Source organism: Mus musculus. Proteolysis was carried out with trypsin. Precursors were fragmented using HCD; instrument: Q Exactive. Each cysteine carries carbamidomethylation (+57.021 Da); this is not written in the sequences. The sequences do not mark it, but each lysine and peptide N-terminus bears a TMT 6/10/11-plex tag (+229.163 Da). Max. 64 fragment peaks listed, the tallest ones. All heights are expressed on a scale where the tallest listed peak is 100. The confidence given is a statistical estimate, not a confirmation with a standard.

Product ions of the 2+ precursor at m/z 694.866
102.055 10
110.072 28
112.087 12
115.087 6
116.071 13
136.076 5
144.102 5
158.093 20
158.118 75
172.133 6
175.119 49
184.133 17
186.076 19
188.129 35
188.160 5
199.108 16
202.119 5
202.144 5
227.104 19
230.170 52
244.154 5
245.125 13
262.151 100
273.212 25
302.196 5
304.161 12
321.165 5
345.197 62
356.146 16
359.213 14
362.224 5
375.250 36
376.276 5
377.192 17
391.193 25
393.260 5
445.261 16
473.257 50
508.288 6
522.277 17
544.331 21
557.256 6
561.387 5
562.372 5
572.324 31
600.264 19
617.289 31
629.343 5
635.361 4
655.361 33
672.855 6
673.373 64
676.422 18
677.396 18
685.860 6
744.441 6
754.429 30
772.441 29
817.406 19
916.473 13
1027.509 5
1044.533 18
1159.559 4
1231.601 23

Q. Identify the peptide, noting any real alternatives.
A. {"DQVTVPEESR": "99%"}

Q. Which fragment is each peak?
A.
| m/z | ion |
|---|---|
| 102.055 | imm(E) |
| 112.087 | imm(R-NH3) |
| 158.093 | y1-NH3 |
| 175.119 | y1 |
| 199.108 | int(PE-CO) |
| 227.104 | int(PE) |
| 230.170 | cleaved tag |
| 245.125 | y2-NH3 |
| 262.151 | y2 |
| 345.197 | b1 |
| 356.146 | int(PEE) |
| 391.193 | y3 |
| 445.261 | a2 |
| 473.257 | b2 |
| 544.331 | a3 |
| 572.324 | b3 |
| 600.264 | y5-NH3 |
| 617.289 | y5 |
| 655.361 | b4-H2O |
| 673.373 | b4 |
| 685.860 | precursor-H2O^2 |
| 744.441 | a5 |
| 754.429 | b5-H2O |
| 772.441 | b5 |
| 817.406 | y7 |
| 916.473 | y8 |
| 1027.509 | y9-NH3 |
| 1044.533 | y9 |

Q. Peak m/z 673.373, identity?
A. Ion: b4. m/z: 673.373. Corresponds to the first 4 residues (DQVT), charge 1+.